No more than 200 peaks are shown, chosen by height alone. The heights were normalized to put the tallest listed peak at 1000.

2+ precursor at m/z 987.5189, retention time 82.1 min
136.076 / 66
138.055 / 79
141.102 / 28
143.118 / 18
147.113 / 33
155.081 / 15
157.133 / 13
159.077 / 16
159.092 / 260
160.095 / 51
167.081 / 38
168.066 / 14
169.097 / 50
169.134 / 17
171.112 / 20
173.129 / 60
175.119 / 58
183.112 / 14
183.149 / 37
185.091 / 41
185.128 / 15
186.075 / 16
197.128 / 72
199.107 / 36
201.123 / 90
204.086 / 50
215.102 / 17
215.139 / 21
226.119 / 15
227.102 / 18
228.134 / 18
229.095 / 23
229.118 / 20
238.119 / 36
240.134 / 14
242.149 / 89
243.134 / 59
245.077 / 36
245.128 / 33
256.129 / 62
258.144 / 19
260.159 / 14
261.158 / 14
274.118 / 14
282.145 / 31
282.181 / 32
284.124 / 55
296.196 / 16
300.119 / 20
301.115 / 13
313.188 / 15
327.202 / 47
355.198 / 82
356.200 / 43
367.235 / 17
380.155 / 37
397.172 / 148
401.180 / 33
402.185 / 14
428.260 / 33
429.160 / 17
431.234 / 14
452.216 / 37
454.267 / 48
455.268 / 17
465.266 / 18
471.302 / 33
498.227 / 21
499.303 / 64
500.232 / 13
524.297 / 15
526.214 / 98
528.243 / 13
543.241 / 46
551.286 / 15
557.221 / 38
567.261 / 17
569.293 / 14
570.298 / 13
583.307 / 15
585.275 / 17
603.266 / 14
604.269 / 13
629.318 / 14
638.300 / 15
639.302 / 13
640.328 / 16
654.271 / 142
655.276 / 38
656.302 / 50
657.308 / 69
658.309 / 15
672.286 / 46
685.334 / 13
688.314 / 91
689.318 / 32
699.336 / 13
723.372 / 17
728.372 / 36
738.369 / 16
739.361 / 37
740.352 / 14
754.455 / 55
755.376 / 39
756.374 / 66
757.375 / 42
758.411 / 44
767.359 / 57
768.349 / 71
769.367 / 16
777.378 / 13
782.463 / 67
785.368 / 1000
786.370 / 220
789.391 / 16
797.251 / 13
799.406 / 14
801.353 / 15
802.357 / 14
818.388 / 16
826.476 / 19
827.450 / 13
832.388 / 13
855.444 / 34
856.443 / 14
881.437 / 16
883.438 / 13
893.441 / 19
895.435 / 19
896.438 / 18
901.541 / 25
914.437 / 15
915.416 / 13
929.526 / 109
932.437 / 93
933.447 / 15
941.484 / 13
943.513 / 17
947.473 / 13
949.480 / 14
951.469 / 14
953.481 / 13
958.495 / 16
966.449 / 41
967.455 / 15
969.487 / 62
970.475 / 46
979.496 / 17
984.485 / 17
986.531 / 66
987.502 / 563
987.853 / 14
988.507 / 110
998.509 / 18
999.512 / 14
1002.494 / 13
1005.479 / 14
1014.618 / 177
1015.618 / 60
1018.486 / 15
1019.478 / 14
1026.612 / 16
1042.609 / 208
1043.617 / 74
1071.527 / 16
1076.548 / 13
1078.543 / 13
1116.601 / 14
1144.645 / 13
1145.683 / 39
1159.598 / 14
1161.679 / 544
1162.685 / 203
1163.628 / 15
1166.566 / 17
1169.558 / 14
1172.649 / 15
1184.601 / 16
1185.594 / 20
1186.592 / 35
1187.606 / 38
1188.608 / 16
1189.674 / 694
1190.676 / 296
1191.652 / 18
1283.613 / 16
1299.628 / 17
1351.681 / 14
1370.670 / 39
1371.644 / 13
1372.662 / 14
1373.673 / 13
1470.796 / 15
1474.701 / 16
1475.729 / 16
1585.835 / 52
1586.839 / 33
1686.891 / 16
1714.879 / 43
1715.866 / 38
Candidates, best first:
  RTVAAPSVFIFPPSDEQL, 99%
PTMs: none | Mass error: -1.3 ppm | Explained intensity: 52% | Backbone bonds with an ion: 10 of 17 | Protein match: Immunoglobulin kappa constant (IGKC, P01834) | Neutral mass: 1973.023 Da | Specificity: one end was not made by the enzyme | Order taken from the database: R1-A4, P6-V8, P13-S14, Q17-L18
Identified fragments:
| m/z | ion |
|---|---|
| 238.119 | internal-APS-H2O |
| 240.134 | internal-AAP |
| 242.149 | y2-H2O |
| 243.134 | y2-NH3 |
| 256.129 | internal-APS |
| 260.159 | y2 |
| 282.145 | internal-PPS |
| 300.119 | internal-PSD |
| 355.198 | internal-APSV |
| 356.200 | internal-APSV 13C |
| 397.172 | internal-PPSD |
| 428.260 | b4 |
| 429.160 | internal-PSDE |
| 455.268 | internal-IFPP |
| 465.266 | b9^2 |
| 471.302 | a5 |
| 499.303 | b5 |
| 526.214 | internal-PPSDE |
| 557.221 | internal-PSDEQ |
| 654.271 | internal-PPSDEQ |
| 655.276 | internal-PPSDEQ 13C |
| 688.314 | y6 |
| 689.318 | y6 13C |
| 754.455 | a8 |
| 767.359 | y7-H2O |
| 768.349 | y7-NH3 |
| 782.463 | b8 |
| 785.368 | y7 |
| 786.370 | y7 13C |
| 914.437 | y8-H2O |
| 915.416 | y8-NH3 |
| 929.526 | b9 |
| 932.437 | y8 |
| 933.447 | y8 13C |
| 1042.609 | b10 |
| 1043.617 | b10 13C |
| 1161.679 | a11 |
| 1162.685 | a11 13C |
| 1172.649 | b11-NH3 |
| 1189.674 | b11 |
| 1190.676 | b11 13C |
| 1470.796 | b14 |
| 1475.729 | y13 |
| 1585.835 | b15 |
| 1586.839 | b15 13C |
| 1686.891 | a16 |
| 1714.879 | b16 |

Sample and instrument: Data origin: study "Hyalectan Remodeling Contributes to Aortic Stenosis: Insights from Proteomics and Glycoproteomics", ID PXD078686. Taxonomy: Homo sapiens. Sample conditions: material: aortic valve leaflet; extract: 4 M guanidine hydrochloride extract (core matrisome), deglycosylated. The digestion used trypsin. Instrument: Q Exactive HF; fragmentation: HCD.